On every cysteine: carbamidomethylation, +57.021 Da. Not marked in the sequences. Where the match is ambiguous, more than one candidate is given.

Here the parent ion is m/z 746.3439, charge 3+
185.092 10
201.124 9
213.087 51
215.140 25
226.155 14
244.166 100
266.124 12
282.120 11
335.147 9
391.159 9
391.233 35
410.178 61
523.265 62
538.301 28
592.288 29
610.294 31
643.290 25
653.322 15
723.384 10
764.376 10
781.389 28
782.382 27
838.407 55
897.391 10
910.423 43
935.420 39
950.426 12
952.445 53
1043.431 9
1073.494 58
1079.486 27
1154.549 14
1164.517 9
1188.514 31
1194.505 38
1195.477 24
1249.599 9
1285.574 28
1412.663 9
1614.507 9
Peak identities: 244.166 = y2, 391.233 = y3, 538.301 = y4, 653.322 = y5, 781.389 = y6, 910.423 = y7, 1073.494 = y8, 1188.514 = y9, 1285.574 = y10, 643.290 = y10(2+), 282.120 = b3, 410.178 = b4, 523.265 = b5, 610.294 = b6, 723.384 = b7, 838.407 = b8, 952.445 = b9, 1164.517 = b11, 226.155 = y2-H2O, 592.288 = b6-H2O, 935.420 = b9-NH3, 185.092 = internal PD-CO, 201.124 = internal IS, 213.087 = internal PD, 266.124 = internal HQ, 391.159 = internal QDF
Peptide candidates: {"GSHQISLDNPDYQ(+0.98)QDFFPK": "strong, 85%", "GSHQISLDNPDYQQ(+0.98)DFFPK": "very weak, 15%"}
Modifications: deamidation on Q13 | Calculated monoisotopic mass: 2236.0073 Da | Intensity explained: 79% | Protein: Epidermal growth factor receptor (EGFR, P00533) | Species: Homo sapiens | Order not shown by the fragments: G1-H3, P18-K19

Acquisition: The sample originates from Homo sapiens. Sample details: material: cells; genotype: EGFR S1039A; treatment: EGF; extract: EGFR immunoprecipitate; method: AP-MS, Q Exactive. Cleavage enzyme: trypsin. Ion dissociation was performed by HCD.